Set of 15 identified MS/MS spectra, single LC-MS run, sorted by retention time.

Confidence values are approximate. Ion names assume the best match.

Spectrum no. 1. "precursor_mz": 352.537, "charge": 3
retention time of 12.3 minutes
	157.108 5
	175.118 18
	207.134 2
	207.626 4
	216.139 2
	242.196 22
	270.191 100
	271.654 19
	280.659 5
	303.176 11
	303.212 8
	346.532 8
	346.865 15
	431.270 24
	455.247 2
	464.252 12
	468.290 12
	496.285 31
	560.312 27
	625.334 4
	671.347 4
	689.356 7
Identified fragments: [(175.118, "b3-H2O^2"), (207.626, "y3-NH3^2"), (216.139, "y3^2"), (242.196, "a2"), (270.191, "b2"), (271.654, "y4-H2O^2"), (280.659, "y4^2"), (303.212, "y2"), (346.532, "p-H2O^3"), (431.270, "y3"), (455.247, "b7^2"), (468.290, "a4"), (496.285, "b4"), (560.312, "y4"), (671.347, "y5-H2O"), (689.356, "y5")]
Sequence: RLPEEQRK
Confidence: 99%
Intensity explained: 86%
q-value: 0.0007
Residues whose order the peaks leave open: R1-L2

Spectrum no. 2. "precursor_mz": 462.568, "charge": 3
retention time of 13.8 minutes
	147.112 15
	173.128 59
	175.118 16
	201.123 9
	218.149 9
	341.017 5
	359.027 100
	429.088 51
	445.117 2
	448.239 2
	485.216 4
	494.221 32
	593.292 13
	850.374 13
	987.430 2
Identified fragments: [(147.112, "y1"), (173.128, "a2"), (201.123, "b2"), (218.149, "y2"), (448.239, "y4"), (485.216, "y9-H2O^2"), (494.221, "y9^2"), (593.292, "y11^2"), (850.374, "y8"), (987.430, "y9")]
Sequence: TVVVHSEADTEAK
Confidence: 99%
Intensity explained: 48%
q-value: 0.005
Residues whose order the peaks leave open: T1-V2, S6-D9, T10-E11

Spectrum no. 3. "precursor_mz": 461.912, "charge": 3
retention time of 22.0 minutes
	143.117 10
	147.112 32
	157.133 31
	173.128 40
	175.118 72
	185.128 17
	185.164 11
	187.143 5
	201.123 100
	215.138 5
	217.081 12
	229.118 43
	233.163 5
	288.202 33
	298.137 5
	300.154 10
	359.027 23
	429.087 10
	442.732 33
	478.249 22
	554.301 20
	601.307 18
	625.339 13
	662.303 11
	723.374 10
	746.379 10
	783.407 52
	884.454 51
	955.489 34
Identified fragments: [(157.133, "LA-CO internal"), (173.128, "a2"), (175.118, "y1"), (185.128, "LA internal"), (201.123, "b2"), (217.081, "TD internal"), (229.118, "DL internal"), (288.202, "y2"), (298.137, "b3-H2O"), (300.154, "DLA internal"), (442.732, "y8^2"), (478.249, "y9^2"), (554.301, "y4"), (625.339, "y5"), (783.407, "y7"), (884.454, "y8"), (955.489, "y9")]
Sequence: VTDLATGTAHEIR
Confidence: 99%
Intensity explained: 80%
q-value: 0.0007
Residues whose order the peaks leave open: V1-T2, D3-L4, G7-T8, H10-E11

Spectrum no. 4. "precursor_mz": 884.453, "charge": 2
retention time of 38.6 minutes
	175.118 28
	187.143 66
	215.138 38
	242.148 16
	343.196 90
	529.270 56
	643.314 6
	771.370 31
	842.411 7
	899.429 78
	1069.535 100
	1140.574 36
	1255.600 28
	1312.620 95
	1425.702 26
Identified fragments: [(175.118, "y1"), (187.143, "a2"), (215.138, "b2"), (242.148, "IQ internal"), (343.196, "b3"), (529.270, "y5"), (643.314, "y6"), (771.370, "y8"), (842.411, "y9"), (899.429, "y10"), (1069.535, "y12"), (1140.574, "y13"), (1255.600, "y14"), (1312.620, "y15"), (1425.702, "y16")]
Sequence: TIQLGDAGLGAGANPEAGR
Confidence: 99%
Intensity explained: 100%
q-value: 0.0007
Residues whose order the peaks leave open: T1-I2, G8-L9, G12-A13, P15-G18

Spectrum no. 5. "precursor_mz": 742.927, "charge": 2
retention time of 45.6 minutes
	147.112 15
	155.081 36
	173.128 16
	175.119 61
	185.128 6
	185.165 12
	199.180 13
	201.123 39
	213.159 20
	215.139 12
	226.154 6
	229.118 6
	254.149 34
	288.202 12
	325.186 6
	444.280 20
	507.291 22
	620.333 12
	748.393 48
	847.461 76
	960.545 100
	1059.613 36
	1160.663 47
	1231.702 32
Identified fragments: [(155.081, "b2"), (173.128, "TV-CO internal"), (175.119, "y1"), (185.165, "VL-CO internal"), (201.123, "TV internal"), (213.159, "VL internal"), (215.139, "TL internal"), (226.154, "a3"), (254.149, "b3"), (325.186, "b4"), (507.291, "b6-H2O"), (620.333, "y6"), (748.393, "y7"), (847.461, "y8"), (960.545, "y9"), (1059.613, "y10"), (1160.663, "y11"), (1231.702, "y12")]
Sequence: GPVATVLVQSGTLSR
Confidence: 99%
Intensity explained: 90%
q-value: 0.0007
Residues whose order the peaks leave open: G1-P2, S10-S14

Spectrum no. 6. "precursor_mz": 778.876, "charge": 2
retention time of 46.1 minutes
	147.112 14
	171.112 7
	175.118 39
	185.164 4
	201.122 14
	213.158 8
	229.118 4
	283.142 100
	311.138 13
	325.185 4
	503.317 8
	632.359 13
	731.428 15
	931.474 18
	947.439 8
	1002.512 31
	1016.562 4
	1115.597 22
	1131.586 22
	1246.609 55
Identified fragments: [(147.112, "y1"), (185.164, "IV-CO internal"), (201.122, "TV internal"), (213.158, "IV internal"), (229.118, "DI internal"), (283.142, "a2"), (311.138, "b2"), (503.317, "y5"), (632.359, "y6"), (731.428, "y7"), (1016.562, "y10"), (1131.586, "y11"), (1246.609, "y12")]
Sequence: YFDDGDIVEGTVVK
Confidence: 99%
Intensity explained: 68%
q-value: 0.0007
Residues whose order the peaks leave open: Y1-F2, G5-I7, G10-V13

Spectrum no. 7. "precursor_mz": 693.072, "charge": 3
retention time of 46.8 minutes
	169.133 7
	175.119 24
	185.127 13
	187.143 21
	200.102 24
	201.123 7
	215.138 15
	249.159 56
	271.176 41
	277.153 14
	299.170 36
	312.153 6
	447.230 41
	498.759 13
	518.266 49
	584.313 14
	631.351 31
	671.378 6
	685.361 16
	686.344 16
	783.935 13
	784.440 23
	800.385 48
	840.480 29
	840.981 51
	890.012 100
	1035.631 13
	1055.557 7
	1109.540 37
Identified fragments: [(175.119, "y1"), (185.127, "IA internal"), (200.102, "b3"), (271.176, "a4"), (299.170, "b4"), (447.230, "y5"), (518.266, "y6"), (631.351, "y7"), (783.935, "y17^2"), (784.440, "y17^2 isotope"), (840.480, "y18^2"), (840.981, "y18^2 isotope"), (890.012, "y19^2"), (1035.631, "b11")]
Sequence: AAGVVLLRPASPGTGVIAGGSAR
Confidence: 90%
Intensity explained: 63%
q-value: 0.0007
Residues whose order the peaks leave open: A1-G3, L7-S11, P12-V16, G19-A22

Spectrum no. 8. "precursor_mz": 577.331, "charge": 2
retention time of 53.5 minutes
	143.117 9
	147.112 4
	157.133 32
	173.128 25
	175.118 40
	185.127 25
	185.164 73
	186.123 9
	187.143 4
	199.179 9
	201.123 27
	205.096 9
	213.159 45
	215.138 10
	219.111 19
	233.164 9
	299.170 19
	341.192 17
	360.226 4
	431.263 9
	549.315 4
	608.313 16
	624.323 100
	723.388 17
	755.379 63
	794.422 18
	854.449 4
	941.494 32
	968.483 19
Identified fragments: [(147.112, "y1"), (185.164, "a2"), (186.123, "y2-H2O"), (213.159, "b2"), (219.111, "FA internal"), (341.192, "y3"), (360.226, "b3"), (431.263, "b4"), (624.323, "y5"), (723.388, "y6"), (794.422, "y7"), (941.494, "y8")]
Sequence: VLFAVPWHGK
Confidence: 99%
Intensity explained: 52%
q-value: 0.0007
Residues whose order the peaks leave open: V1-L2, P6-W7, H8-G9

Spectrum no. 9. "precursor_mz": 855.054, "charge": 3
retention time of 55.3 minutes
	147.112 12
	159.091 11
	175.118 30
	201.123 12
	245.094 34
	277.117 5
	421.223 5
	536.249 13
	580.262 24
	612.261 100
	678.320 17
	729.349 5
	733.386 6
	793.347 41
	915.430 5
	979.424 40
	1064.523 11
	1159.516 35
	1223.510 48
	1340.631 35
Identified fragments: [(159.091, "immonium W"), (175.118, "y1"), (201.123, "VT internal"), (245.094, "PM[Oxidation] internal"), (277.117, "EF internal"), (421.223, "y3"), (536.249, "y4"), (580.262, "y10-CH4SO^2"), (612.261, "y10^2"), (678.320, "y6"), (729.349, "y7-CH4SO"), (733.386, "b7"), (793.347, "y7"), (915.430, "y8-CH4SO"), (979.424, "y8"), (1064.523, "b10"), (1159.516, "y10-CH4SO"), (1223.510, "y10"), (1340.631, "b12")]
Sequence: TAAKDFVTTEFEPM[Oxidation]WDAADVM[Oxidation]R
Confidence: 90%
Intensity explained: 98%
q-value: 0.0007
Residues whose order the peaks leave open: T1-V7, T8-E10, F11-E12, P13-M14, V20-M21

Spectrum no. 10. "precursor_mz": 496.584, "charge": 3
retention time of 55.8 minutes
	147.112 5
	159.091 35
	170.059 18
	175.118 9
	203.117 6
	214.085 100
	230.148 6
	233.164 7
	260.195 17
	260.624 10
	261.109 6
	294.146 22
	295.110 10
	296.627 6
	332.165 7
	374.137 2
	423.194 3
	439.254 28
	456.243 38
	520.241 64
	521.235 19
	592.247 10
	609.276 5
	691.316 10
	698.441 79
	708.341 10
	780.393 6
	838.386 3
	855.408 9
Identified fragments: [(147.112, "y1"), (159.091, "immonium W"), (230.148, "y2-CH4SO"), (260.624, "y4^2"), (294.146, "y2"), (374.137, "PEM[Oxidation] internal"), (423.194, "DVHA internal"), (456.243, "y4-CH4SO"), (520.241, "y4"), (609.276, "b5"), (708.341, "b6"), (780.393, "y6"), (855.408, "b7")]
Sequence: WDVHAVFLPEM[Oxidation]K
Confidence: 99%
Intensity explained: 39%
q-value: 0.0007
Residues whose order the peaks leave open: W1-A5, P9-E10

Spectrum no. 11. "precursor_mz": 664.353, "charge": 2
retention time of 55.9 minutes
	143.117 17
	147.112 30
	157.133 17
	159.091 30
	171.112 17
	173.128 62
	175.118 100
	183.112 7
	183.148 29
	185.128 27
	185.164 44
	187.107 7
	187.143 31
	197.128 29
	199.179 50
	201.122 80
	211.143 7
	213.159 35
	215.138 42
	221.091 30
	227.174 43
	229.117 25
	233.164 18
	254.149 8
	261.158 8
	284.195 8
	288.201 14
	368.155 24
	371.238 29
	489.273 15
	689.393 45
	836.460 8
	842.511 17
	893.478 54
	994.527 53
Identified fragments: [(175.118, "y1"), (221.091, "b2"), (288.201, "y2"), (489.273, "y4"), (689.393, "y6"), (836.460, "y7"), (893.478, "y8"), (994.527, "y9")]
Sequence: YGLTGFTVSNLR
Confidence: 99%
Intensity explained: 30%
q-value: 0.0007
Residues whose order the peaks leave open: Y1-G2, T7-V8, S9-N10

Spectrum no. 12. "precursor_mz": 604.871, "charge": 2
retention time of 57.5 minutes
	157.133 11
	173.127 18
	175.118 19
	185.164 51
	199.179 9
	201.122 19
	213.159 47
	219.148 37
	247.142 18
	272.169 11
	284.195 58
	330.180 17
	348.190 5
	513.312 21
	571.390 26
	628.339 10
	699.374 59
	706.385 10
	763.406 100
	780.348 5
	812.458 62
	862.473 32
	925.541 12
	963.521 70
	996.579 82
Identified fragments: [(175.118, "y1"), (185.164, "a2"), (213.159, "b2"), (272.169, "y2"), (284.195, "b3"), (513.312, "y4"), (628.339, "y5"), (699.374, "y6"), (812.458, "y7"), (925.541, "y8"), (996.579, "y9")]
Sequence: IVALLADQLPR
Confidence: 99%
Intensity explained: 53%
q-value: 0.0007
Residues whose order the peaks leave open: I1-V2, Q8-L9

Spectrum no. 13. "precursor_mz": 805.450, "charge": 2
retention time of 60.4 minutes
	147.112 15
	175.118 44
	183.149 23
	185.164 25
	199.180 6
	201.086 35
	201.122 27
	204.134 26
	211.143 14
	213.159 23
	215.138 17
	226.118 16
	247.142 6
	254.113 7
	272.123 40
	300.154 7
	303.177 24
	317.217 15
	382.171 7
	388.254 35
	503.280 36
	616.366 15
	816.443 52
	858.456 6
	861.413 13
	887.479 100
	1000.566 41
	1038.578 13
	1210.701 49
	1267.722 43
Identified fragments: [(147.112, "y1"), (183.149, "PL-CO internal"), (201.086, "b2"), (204.134, "y2"), (211.143, "PL internal"), (226.118, "AGP internal"), (254.113, "b3-H2O"), (272.123, "b3"), (300.154, "LDA internal"), (317.217, "y3"), (382.171, "b5-H2O"), (388.254, "y4"), (503.280, "y5"), (616.366, "y6"), (816.443, "y8"), (887.479, "y9"), (1000.566, "y10"), (1210.701, "y12"), (1267.722, "y13")]
Sequence: EAAAGPLLAAELDALGK
Confidence: 90%
Intensity explained: 74%
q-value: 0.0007
Residues whose order the peaks leave open: E1-A2, P6-L7, A10-E11

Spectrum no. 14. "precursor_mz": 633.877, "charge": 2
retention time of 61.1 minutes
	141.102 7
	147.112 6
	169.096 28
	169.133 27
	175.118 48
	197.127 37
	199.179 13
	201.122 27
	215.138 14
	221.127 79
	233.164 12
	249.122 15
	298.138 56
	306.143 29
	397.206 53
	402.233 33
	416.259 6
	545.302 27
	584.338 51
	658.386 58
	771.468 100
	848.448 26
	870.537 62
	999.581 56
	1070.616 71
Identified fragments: [(141.102, "PA-CO internal"), (169.096, "PA internal"), (169.133, "a2"), (175.118, "y1"), (197.127, "b2"), (298.138, "PAE internal"), (397.206, "b4"), (416.259, "y3"), (545.302, "y4"), (584.338, "y10^2"), (658.386, "y5"), (771.468, "y6"), (870.537, "y7"), (999.581, "y8"), (1070.616, "y9")]
Sequence: VPAEVLLEQLR
Confidence: 99%
Intensity explained: 73%
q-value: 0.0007
Residues whose order the peaks leave open: Q9-L10

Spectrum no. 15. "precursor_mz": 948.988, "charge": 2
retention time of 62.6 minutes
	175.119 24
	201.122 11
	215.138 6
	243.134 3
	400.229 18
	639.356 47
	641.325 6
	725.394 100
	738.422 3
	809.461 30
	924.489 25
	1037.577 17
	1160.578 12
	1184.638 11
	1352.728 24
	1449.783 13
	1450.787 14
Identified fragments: [(175.119, "y1"), (400.229, "y4"), (639.356, "y7"), (641.325, "PPAFLD internal"), (725.394, "y15^2"), (738.422, "y8"), (809.461, "y9"), (924.489, "y10"), (1037.577, "y11"), (1184.638, "y12"), (1352.728, "y14"), (1449.783, "y15"), (1450.787, "y15 isotope")]
Sequence: EGFNPPAFLDAVPAAPAGR
Confidence: 99%
Intensity explained: 91%
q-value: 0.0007
Residues whose order the peaks leave open: E1-N4, P6-A7, P13-A15, P16-G18

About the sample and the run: Ancient dental calculus from individuals of the western Eurasian steppe, from the Eneolithic to the Late Bronze Age, was analysed by shotgun palaeoproteomics. The aim was to detect dietary milk proteins and their animal source, and to test whether dairying began at the start of the Early Bronze Age. Each run is one individual's calculus extract. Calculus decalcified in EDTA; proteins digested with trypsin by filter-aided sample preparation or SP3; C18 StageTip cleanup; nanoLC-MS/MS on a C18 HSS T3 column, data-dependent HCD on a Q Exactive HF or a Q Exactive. Protease used: trypsin. Tandem mass spectra were obtained on Q Exactive HF.